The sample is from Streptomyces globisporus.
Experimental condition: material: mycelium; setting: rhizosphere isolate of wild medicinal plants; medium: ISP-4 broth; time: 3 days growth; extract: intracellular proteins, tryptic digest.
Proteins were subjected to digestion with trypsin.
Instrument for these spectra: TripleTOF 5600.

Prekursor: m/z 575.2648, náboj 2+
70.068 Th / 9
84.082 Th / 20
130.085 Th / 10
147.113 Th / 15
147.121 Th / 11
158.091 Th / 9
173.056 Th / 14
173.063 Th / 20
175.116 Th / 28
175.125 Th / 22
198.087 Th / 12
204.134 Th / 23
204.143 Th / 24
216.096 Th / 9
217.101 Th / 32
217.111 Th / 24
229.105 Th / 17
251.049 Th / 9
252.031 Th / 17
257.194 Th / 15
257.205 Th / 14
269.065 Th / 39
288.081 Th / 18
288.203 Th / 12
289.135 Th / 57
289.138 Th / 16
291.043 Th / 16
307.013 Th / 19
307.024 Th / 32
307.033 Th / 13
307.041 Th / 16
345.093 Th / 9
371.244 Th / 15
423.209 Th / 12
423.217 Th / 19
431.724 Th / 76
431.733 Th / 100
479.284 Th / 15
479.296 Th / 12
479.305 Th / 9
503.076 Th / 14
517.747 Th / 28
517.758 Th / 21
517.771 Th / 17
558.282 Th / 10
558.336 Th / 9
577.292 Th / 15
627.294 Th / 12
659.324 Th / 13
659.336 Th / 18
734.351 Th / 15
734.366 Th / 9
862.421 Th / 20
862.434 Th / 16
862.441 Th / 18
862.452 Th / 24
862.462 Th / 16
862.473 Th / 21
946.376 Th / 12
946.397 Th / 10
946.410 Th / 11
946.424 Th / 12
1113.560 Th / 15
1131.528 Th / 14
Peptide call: DGDPNRYQGK
Posterior probability: 99%
Other possibilities: n/a
Mods: none
Explained intensity: 23%
Bond coverage: 5 of 9
Protein: Enolase (eno, A0A423V6L4)
Precursor neutral mass: 1148.515 Da
Stretches of unproven order: P4-Q8
Interpreted peaks:
70.068 Th / 9 ?
84.082 Th / 20 Imm-K-NH3
130.085 Th / 10 y1-NH3
147.113 Th / 15 y1
147.121 Th / 11 ?
158.091 Th / 9 ?
173.056 Th / 14 b2
173.063 Th / 20 ?
175.116 Th / 28 ?
175.125 Th / 22 ?
198.087 Th / 12 ?
204.134 Th / 23 y2
204.143 Th / 24 ?
216.096 Th / 9 ?
217.101 Th / 32 ?
217.111 Th / 24 ?
229.105 Th / 17 ?
251.049 Th / 9 ?
252.031 Th / 17 ?
257.194 Th / 15 ?
257.205 Th / 14 ?
269.065 Th / 39 ?
288.081 Th / 18 b3
288.203 Th / 12 ?
289.135 Th / 57 ?
289.138 Th / 16 ?
291.043 Th / 16 ?
307.013 Th / 19 ?
307.024 Th / 32 ?
307.033 Th / 13 ?
307.041 Th / 16 ?
345.093 Th / 9 ?
371.244 Th / 15 ?
423.209 Th / 12 ?
423.217 Th / 19 y7-NH3++
431.724 Th / 76 ?
431.733 Th / 100 y7++
479.284 Th / 15 ?
479.296 Th / 12 ?
479.305 Th / 9 ?
503.076 Th / 14 ?
517.747 Th / 28 ?
517.758 Th / 21 y9++
517.771 Th / 17 ?
558.282 Th / 10 ?
558.336 Th / 9 ?
577.292 Th / 15 ?
627.294 Th / 12 ?
659.324 Th / 13 internal PNRYQ
659.336 Th / 18 ?
734.351 Th / 15 ?
734.366 Th / 9 ?
862.421 Th / 20 ?
862.434 Th / 16 ?
862.441 Th / 18 ?
862.452 Th / 24 y7
862.462 Th / 16 ?
862.473 Th / 21 ?
946.376 Th / 12 ?
946.397 Th / 10 b8
946.410 Th / 11 ?
946.424 Th / 12 ?
1113.560 Th / 15 ?
1131.528 Th / 14 ?